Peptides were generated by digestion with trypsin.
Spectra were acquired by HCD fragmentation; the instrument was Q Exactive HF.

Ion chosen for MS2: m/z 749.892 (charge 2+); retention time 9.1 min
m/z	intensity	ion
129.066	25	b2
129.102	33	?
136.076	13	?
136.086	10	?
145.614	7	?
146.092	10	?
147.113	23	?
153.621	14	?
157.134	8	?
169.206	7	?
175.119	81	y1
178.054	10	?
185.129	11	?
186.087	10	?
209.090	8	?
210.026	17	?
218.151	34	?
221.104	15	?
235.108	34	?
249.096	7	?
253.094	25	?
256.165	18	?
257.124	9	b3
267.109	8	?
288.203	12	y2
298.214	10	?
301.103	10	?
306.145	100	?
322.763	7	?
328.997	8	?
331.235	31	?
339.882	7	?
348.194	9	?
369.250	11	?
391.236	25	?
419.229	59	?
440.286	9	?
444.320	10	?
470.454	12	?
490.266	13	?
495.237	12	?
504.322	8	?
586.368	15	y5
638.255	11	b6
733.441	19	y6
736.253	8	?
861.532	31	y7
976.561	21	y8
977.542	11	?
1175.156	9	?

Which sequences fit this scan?
AGQEHDKFAQVLR [secure, 99%]

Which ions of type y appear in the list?
y1, y2, y5, y6, y7 and y8.

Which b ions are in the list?
b2, b3 and b6.

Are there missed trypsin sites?
1 skipped, after K7.

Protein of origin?
Arginine deiminase (arcA, A0AA43AK74, Aeromonas caviae), residues 47 to 59 (other genes whose proteins hold it: 4).